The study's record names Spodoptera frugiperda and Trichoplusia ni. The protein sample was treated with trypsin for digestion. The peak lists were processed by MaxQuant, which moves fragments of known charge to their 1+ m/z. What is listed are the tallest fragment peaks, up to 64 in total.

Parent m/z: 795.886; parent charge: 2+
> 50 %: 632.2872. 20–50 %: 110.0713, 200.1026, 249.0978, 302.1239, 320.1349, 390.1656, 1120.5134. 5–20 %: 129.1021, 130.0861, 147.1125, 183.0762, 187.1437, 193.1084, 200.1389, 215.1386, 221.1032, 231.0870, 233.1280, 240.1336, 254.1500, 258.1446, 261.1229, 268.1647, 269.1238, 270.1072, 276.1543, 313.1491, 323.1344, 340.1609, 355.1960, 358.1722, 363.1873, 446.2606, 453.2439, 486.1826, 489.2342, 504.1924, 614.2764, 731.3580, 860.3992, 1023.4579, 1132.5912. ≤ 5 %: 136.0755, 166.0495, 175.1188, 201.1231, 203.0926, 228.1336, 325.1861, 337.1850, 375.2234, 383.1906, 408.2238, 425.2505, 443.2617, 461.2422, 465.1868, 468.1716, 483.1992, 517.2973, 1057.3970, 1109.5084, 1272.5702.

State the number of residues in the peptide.
Residues: 15.

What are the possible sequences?
AQGTLPYEVPGDSEK
Estimated probability: 0.99
Other contenders: nothing close

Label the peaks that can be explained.
129.1021 y1-H2O
130.0861 y1-NH3
136.0755 Imm-Y
147.1125 y1
183.0762 b2-NH3
187.1437 internal TL-CO
200.1026 b2
215.1386 internal TL
233.1280 internal PY-CO
254.1500 internal VPG
258.1446 y2-H2O
261.1229 internal PY
270.1072 internal PGD
276.1543 y2
340.1609 b4-H2O
358.1722 b4
363.1873 y3
383.1906 internal EVPG
390.1656 internal PYE
453.2439 b5-H2O
486.1826 internal PGDSE
489.2342 internal PYEV
614.2764 y6-H2O
632.2872 y6
1023.4579 y9
1120.5134 y10

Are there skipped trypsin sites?
None.

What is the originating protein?
Zinc finger protein neuro-d4 isoform X1 (LOC118277071, A0A9R0EQT2, Spodoptera frugiperda), residues 223 to 237; number of other genes with the same peptide: 2.

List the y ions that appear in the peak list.
y1, y2, y3, y6, y9 and y10.

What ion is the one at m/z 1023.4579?
Peak at m/z 1023.4579, assigned y9: the last 9 residues (YEVPGDSEK), charge 1+.